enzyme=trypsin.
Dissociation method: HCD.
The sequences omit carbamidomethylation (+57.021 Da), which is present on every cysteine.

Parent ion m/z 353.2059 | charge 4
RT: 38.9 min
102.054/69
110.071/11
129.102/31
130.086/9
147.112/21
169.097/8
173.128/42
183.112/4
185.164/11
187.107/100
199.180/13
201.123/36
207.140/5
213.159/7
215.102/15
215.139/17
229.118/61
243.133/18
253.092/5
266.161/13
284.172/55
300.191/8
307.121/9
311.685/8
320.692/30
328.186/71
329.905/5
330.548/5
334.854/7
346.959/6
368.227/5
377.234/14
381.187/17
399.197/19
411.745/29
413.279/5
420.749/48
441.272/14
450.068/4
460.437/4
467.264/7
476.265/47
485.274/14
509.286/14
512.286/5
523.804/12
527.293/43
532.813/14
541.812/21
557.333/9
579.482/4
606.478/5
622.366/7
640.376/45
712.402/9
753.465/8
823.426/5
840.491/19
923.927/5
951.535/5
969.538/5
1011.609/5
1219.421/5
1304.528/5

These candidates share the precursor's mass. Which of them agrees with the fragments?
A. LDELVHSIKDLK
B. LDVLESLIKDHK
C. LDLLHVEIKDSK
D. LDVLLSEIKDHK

B fits best.

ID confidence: 0.99
Assignments: Imm-E 102.054; Imm-H 110.071; y1-H2O 129.102; y1-NH3 130.086; y1 147.112; int(VL-CO) 185.164; int(DV-CO) 187.107; a2 201.123; int(VL) 213.159; int(DV) 215.102; int(LE-CO) 215.139; b2 229.118; int(LE) 243.133; int(DH) 253.092; y2-H2O 266.161; y2 284.172; a3 300.191; y5-H2O++ 311.685; y5++ 320.692; b3 328.186; y6-H2O++ 368.227; y6++ 377.234; y3-H2O 381.187; y3 399.197; y7-H2O++ 411.745; a4 413.279; y7++ 420.749; b4 441.272; y8-H2O++ 476.265; y8++ 485.274; y4-H2O 509.286; y4 527.293; y9-H2O++ 532.813; y9++ 541.812; y5-H2O 622.366; y5 640.376; y6 753.465; y7 840.491; y8-H2O 951.535; y8 969.538; b9 1011.609